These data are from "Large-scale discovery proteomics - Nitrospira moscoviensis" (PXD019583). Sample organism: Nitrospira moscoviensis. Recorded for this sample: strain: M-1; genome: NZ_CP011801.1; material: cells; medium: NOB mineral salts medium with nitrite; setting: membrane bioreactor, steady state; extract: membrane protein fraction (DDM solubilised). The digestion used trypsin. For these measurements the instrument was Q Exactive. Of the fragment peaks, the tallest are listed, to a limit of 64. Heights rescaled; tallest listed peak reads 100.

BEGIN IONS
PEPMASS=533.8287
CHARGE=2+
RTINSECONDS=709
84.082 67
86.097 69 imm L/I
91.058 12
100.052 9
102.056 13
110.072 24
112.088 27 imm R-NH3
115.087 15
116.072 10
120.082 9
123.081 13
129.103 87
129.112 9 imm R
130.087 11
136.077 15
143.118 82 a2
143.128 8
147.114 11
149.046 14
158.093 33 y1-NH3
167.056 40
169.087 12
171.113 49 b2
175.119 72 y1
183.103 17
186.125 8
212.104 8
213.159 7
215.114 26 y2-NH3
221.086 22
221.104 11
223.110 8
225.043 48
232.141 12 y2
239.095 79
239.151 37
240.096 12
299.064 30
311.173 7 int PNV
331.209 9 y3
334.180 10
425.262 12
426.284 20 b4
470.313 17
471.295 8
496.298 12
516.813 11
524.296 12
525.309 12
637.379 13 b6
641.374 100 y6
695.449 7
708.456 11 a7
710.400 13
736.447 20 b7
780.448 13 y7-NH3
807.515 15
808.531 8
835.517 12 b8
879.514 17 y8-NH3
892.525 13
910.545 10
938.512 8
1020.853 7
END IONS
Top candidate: GIVRPNVVGR (99%)
Mods: none
Chemical formula: C46H83N17O12
Error: +2.0 ppm
Share of listed intensity explained: 42%
Protein: Putative Surface antigen D15 (NITMOv2_0725, A0A0K2G862)
Residues: 371-380